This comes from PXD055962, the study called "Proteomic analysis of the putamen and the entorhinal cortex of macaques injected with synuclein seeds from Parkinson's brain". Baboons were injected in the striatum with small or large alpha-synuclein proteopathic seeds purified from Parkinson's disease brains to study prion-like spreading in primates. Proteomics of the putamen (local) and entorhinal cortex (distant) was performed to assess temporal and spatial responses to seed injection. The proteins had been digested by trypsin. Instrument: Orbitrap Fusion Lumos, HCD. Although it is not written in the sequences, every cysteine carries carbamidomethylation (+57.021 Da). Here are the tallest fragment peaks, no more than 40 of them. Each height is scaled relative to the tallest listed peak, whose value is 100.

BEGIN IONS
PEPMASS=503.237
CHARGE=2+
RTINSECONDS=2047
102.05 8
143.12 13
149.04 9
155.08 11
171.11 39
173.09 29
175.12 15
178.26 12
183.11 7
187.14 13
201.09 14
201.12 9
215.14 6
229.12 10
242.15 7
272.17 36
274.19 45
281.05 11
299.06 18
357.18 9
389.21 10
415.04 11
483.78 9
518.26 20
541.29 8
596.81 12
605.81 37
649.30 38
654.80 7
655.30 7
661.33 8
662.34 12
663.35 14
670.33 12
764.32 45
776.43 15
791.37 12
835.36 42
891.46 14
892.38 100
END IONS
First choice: LGADMEDVR (prob. 99%)
Modifications: none
Matched intensity: 52%
Cleavages seen: 8 of 8
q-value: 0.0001
Residues whose order the peaks leave open: none
Peak annotations: 892.38 y8; 764.32 y6; 274.19 y2; 835.36 y7; 171.11 b2; 649.30 y5; 518.26 y4; 175.12 y1; 143.12 a2; 389.21 y3; 357.18 b4; 102.05 Imm-E; 242.15 b3